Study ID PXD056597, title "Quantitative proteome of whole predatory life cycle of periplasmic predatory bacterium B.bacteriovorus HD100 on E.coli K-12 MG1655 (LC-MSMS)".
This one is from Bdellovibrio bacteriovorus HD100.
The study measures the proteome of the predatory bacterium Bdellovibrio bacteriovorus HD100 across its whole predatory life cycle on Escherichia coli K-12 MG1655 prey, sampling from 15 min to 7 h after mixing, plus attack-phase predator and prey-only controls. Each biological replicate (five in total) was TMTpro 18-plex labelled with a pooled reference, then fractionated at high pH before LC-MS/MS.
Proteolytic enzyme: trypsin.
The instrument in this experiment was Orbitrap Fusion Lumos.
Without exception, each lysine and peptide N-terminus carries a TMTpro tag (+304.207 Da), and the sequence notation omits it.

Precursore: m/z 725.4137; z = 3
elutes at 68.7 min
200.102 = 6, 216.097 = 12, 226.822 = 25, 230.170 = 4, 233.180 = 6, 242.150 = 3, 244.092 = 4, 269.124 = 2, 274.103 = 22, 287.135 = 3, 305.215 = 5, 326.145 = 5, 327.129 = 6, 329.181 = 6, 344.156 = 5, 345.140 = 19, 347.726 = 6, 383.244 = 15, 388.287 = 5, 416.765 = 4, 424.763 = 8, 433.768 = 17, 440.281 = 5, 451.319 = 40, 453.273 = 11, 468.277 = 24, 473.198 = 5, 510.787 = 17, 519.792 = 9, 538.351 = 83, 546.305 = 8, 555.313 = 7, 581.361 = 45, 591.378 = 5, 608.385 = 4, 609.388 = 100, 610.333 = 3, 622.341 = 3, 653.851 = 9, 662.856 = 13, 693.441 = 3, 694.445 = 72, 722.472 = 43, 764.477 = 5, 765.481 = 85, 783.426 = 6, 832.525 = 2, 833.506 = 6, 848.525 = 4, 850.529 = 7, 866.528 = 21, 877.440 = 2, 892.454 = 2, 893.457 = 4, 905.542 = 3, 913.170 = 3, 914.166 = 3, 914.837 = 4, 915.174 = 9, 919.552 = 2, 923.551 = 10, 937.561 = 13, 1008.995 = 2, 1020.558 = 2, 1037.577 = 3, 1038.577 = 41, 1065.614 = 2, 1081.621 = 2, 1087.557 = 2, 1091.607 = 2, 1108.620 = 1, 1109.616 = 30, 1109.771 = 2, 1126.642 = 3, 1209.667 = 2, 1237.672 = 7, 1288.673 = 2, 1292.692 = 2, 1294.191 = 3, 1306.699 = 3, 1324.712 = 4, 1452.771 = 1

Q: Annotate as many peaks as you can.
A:
| m/z | ion |
|---|---|
| 451.319 | y1 +K |
| 538.351 | y2 +S |
| 609.388 | y3 +A |
| 722.472 | y4 +L |
| 850.529 | y5 +Q |
| 937.561 | y6 +S |
| 1065.614 | y7 +Q |
| 468.277 | b1 +Y |
| 581.361 | b2 +I |
| 694.445 | b3 +L |
| 765.481 | b4 +A |
| 866.528 | b5 +T |
| 923.551 | b6 +G |
| 1038.577 | b7 +D |
| 1109.616 | b8 +A |
| 1237.672 | b9 +Q |
| 1324.712 | b10 +S |
| 1452.771 | b11 +Q |
| 591.378 | y3-H2O |
| 832.525 | y5-H2O |
| 833.506 | y5-NH3 |
| 416.765 | y5-H2O^2 |
| 919.552 | y6-H2O |
| 848.525 | b5-H2O |
| 905.542 | b6-H2O |
| 1020.558 | b7-H2O |
| 1091.607 | b8-H2O |
| 1306.699 | b10-H2O |
| 440.281 | a1 |
| 1081.621 | a8 |
| 200.102 | int AQ |
| 216.097 | int QS |
| 242.150 | int QL |
| 244.092 | int GDA |
| 269.124 | int AQS-H2O |
| 274.103 | int TGD |
| 287.135 | int AQS |
| 326.145 | int QSQ-H2O |
| 329.181 | int SQL |
| 344.156 | int QSQ |
| 345.140 | int ATGD |
| 305.215 | whole tag |

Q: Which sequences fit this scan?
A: YILATGDAQSQLASK, probability 0.99